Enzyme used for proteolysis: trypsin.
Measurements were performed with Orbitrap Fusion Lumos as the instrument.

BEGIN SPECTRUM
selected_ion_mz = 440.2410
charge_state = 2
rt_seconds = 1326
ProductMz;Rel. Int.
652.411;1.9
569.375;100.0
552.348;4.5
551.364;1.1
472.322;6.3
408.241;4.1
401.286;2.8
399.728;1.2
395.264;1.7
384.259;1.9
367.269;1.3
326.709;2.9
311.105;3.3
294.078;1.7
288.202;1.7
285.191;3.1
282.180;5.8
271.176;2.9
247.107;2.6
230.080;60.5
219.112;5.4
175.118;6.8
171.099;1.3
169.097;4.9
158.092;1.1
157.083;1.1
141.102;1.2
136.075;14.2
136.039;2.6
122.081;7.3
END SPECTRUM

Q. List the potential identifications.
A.
1. YM[Oxidation]PAILR (prob. 99%)

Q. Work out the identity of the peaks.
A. 136.08 is immonium Y, 141.10 is int. PA-CO, 158.09 is y1-NH3, 169.10 is int. PA, 175.12 is y1, 247.11 is b2-CH4SO, 271.18 is y2-NH3, 282.18 is int. PAI, 285.19 is y5++, 288.20 is y2, 311.11 is b2, 384.26 is y3-NH3, 395.26 is int. PAIL, 401.29 is y3, 408.24 is prec-CH4SO++, 472.32 is y4, 552.35 is y5-NH3, 569.38 is y5, 652.41 is y6-CH4SO

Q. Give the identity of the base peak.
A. m/z 569.375: y5, the last 5 residues (PAILR), charge 1+.

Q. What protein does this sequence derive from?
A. Elongation factor 1-gamma (SS50377_14411, V6LQ48), residues 48 to 54.

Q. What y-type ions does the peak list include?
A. y1, y2, y3, y4 and y5.

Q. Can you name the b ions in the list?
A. b2.